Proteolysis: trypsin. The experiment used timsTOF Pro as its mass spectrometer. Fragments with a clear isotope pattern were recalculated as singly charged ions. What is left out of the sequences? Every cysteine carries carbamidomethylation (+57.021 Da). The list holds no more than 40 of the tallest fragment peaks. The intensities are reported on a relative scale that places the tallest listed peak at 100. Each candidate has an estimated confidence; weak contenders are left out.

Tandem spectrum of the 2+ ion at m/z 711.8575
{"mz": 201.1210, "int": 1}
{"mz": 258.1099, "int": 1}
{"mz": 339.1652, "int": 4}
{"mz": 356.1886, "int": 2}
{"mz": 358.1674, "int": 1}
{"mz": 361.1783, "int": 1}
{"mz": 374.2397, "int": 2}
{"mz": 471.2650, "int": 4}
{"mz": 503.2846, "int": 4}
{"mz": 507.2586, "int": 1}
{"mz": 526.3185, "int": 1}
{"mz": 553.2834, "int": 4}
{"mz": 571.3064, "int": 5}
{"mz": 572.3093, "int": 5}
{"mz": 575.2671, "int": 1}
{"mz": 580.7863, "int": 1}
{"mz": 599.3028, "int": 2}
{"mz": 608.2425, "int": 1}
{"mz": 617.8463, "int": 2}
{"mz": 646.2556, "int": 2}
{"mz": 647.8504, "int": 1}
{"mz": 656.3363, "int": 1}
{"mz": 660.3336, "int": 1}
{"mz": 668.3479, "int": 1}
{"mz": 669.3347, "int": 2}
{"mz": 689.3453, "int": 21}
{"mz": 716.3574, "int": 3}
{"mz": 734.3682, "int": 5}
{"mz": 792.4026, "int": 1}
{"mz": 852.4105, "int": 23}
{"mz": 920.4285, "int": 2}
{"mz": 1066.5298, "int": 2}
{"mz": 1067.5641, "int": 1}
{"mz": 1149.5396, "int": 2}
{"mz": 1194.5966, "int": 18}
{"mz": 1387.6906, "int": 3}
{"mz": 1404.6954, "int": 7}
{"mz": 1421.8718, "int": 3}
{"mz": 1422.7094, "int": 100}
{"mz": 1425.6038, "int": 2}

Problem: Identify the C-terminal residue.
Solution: It is lysine (K).

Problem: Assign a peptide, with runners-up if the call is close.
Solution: EVQK(hib)YGEEQVK
Match confidence: 0.90

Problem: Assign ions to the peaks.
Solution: 1422.7094 p | 852.4105 y7 | 689.3453 y6 | 1194.5966 y9 | 571.3064 b4 | 734.3682 b5 | 339.1652 b3-18 | 503.2846 y4 | 716.3574 b5-18 | 1066.5298 y8 | 920.4285 b7 | 374.2397 y3 | 201.1210 a2

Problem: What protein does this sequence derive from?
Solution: F-BAR domain only protein 2 (Fcho2, Q3UQN2), residues 100 to 110.

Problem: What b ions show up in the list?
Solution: b4, b5 and b7.